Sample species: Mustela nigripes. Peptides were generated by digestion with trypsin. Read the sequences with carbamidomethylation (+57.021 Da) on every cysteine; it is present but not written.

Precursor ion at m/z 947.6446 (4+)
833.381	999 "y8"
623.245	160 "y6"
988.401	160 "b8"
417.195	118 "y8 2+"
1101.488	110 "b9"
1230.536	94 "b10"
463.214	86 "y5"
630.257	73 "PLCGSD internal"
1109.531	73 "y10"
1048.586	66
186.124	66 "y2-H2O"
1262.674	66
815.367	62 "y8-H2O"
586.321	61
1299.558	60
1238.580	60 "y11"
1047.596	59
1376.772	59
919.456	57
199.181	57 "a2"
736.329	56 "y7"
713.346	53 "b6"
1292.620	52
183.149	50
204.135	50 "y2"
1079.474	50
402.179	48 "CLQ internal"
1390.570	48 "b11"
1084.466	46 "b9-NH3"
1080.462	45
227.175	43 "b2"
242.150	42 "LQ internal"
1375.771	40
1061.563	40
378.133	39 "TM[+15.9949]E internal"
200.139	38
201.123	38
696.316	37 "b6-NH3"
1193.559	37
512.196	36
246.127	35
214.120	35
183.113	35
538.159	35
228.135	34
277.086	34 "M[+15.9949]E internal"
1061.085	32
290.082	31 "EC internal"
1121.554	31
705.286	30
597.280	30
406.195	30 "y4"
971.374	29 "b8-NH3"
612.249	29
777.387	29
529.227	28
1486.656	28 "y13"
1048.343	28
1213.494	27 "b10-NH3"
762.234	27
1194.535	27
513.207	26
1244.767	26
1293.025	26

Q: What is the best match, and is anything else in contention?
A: ILQDNECDIECLQYSEMCTM[+15.9949]EYIPLCGSDGK (confidence 0.85); ILQDNECDIECLQYSEM[+15.9949]CTMEYIPLCGSDGK (confidence 0.15)

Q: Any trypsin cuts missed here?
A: Zero missed sites.

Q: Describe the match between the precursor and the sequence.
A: The theoretical value, m/z 947.6457, yields a relative error of -1.2 ppm.

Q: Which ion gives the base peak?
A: The peak at m/z 833.381 is y8: the last 8 residues (PLCGSDGK), charge 1+.